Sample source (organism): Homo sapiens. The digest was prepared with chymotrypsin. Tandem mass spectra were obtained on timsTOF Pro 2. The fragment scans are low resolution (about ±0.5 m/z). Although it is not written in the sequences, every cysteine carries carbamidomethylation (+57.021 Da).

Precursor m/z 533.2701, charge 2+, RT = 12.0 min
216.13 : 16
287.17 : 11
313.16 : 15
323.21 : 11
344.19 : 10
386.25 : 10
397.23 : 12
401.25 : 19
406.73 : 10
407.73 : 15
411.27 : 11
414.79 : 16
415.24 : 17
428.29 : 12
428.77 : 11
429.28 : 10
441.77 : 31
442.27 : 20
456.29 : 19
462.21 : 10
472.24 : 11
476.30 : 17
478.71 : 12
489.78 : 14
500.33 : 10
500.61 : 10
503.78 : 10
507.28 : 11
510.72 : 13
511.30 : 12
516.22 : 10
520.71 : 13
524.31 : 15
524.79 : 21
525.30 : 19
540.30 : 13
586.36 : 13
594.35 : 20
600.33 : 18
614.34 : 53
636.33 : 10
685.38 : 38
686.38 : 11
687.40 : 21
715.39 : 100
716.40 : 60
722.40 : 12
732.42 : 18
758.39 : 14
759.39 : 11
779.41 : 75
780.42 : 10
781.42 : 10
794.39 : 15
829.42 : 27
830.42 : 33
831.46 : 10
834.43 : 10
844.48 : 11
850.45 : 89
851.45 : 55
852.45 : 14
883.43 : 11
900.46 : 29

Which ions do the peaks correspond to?
594.35 is y6, 722.40 is y7 +Q, 779.41 is y8 +G, 850.45 is y9 +A, 489.78 is y10^2+ +Q, 216.13 is b2 +SQ, 287.17 is b3 +A, 344.19 is b4 +G, 472.24 is b5 +Q, 600.33 is b6 +K, 758.39 is b8 +AS, 829.42 is b9 +A, 900.46 is b10 +A, 883.43 is b10-17, 524.31 is prec-18^2+, 780.42 is y8 iso1, 851.45 is y9 iso1

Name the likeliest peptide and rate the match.
SQAGQKASAAF
Conf.: 0.99
Alternative assignments: n/a

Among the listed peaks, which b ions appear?
b2, b3, b4, b5, b6, b8, b9 and b10.

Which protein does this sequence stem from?
Tumor protein D52 (TPD52, P55327), residues 144 to 154.

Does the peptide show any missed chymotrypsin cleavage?
Missed cleavages: none.

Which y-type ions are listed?
y6, y7, y8, y9 and y10.